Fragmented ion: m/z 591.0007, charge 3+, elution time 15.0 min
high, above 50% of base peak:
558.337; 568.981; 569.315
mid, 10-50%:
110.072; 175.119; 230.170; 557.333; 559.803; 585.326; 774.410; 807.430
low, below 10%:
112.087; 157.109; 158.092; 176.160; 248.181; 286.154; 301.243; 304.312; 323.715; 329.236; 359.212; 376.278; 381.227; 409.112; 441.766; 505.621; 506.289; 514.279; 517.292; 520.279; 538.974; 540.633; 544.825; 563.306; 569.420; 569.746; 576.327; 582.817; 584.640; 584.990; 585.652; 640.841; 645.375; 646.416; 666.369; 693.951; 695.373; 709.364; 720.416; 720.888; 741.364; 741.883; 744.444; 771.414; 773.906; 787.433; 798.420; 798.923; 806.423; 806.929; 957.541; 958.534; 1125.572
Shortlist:
- (+229.16)-TNLSVHEDK(+229.16)NR (prob. 0.98)
Calculated mass: 1769.9790 Da
Measured neutral mass: 1769.980 Da
Peak labels: 175.119 is y1 +R; 646.416 is y3 +K(+229.16)N; 323.715 is y3^2+; 381.227 is y4^2+ +D; 514.279 is y6^2+ +HE; 720.888 is y10^2+; 558.337 is b3 +(+229.16)-TNL; 645.375 is b4 +S; 744.444 is b5 +V; 1125.572 is b8 +HED; 157.109 is y1-18; 158.092 is y1-17; 584.990 is prec-18^3+; 585.326 is prec-17^3+; 110.072 is immonium H; 112.087 is immonium R-17; 230.170 is cleaved tag

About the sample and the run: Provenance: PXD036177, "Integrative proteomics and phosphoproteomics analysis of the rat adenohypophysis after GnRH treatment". The sample originates from Rattus norvegicus. Sample details: material: adenohypophysis; multiplexed conditions: negative control and GnRH (gonadorelin) treated. The proteins were cleaved with trypsin. Instrument and fragmentation method: Q Exactive HF, HCD.